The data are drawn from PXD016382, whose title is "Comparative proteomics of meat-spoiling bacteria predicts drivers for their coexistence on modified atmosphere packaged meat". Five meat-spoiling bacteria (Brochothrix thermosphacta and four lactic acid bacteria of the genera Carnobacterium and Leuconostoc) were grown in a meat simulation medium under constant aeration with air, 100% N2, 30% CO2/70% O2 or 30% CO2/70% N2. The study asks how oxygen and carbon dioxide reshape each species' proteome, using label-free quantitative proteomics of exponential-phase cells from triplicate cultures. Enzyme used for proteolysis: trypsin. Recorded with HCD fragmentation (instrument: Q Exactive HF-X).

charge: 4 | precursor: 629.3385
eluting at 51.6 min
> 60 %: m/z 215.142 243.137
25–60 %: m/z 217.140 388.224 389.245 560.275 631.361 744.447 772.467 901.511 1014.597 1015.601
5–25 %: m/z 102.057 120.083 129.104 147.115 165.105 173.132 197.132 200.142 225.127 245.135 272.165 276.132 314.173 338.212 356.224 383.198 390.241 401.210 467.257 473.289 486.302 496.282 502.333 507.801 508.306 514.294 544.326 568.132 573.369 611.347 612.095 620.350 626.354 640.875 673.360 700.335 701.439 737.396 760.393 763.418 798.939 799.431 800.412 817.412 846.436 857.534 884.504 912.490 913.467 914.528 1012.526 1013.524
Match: FQLAGHRPIFLMGGATGSIGDPSGK, 90%
Mods: none; Calculated mass: 2513.2849 Da; Error: +15.9 ppm; Explained intensity: 18%; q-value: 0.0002; Protein match: Tyrosine--tRNA ligase (tyrS, A0A1D2LXI2); Position in protein: 58-82; Organism: Brochothrix thermosphacta; Neutral mass: 2513.325 Da; Stretches of unproven order: F1-L11, M12-G14, G20-D21, P22-G24
What each peak is: imm(F) at 120.08, y1-H2O at 129.10, y1 at 147.12, y4 at 388.22, y6 at 560.28, b11^2 at 640.88, y7 at 673.36, y8 at 760.39, b14^2 at 763.42, b15^2 at 798.94, y9 at 817.41, b18-H2O^2 at 912.49